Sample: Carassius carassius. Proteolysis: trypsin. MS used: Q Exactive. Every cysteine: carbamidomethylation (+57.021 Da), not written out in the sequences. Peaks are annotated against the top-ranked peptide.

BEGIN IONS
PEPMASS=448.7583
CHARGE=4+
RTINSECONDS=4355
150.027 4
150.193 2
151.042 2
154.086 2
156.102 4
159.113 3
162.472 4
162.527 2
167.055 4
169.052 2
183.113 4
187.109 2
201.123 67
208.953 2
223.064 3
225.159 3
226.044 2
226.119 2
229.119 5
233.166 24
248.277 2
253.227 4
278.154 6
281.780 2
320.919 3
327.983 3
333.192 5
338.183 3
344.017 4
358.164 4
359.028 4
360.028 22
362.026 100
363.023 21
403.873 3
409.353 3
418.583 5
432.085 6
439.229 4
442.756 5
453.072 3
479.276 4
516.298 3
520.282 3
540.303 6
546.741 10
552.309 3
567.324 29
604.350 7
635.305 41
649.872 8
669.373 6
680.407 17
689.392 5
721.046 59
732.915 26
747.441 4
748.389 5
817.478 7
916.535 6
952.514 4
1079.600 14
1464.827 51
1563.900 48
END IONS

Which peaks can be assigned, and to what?
ion	m/z
int VS-CO	159.113
int VS	187.109
a2	201.123
b2	229.119
b9-H2O++	479.276
y8++	540.303
y4	567.324
y9++	604.350
y5	680.407
y12++	732.915
y7	916.535
y8	1079.600
y12	1464.827
y13	1563.900

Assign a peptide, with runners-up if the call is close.
DIVSGLKYVHLTYRK
Confidence: secure

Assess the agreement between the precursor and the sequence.
The theoretical m/z is 448.7584, which gives an error of -0.1 ppm.

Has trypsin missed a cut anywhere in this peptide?
The count is 2, after K7 and R14.